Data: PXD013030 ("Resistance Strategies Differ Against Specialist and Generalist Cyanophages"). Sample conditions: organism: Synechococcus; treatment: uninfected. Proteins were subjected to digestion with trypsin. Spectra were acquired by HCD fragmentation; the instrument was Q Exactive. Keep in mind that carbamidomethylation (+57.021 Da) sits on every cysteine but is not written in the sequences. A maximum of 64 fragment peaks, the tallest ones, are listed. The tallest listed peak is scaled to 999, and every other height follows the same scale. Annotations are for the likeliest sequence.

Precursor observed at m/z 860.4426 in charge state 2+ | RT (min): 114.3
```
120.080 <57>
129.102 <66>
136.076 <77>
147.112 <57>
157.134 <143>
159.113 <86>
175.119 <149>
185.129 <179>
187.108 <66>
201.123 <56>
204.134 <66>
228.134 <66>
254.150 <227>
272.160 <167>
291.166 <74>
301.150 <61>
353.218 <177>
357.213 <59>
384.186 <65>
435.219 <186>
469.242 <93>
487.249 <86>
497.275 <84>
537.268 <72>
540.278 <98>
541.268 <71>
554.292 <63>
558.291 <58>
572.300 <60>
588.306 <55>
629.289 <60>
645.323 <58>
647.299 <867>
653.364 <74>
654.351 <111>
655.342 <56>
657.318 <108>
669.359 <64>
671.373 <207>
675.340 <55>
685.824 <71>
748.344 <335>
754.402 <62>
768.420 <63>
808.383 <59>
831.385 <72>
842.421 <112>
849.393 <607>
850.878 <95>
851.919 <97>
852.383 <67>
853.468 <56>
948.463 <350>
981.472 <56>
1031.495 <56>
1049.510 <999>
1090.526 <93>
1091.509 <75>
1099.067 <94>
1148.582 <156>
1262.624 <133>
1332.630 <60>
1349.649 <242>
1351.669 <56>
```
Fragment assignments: none
ID: unknown
Neutral mass: 1718.871 Da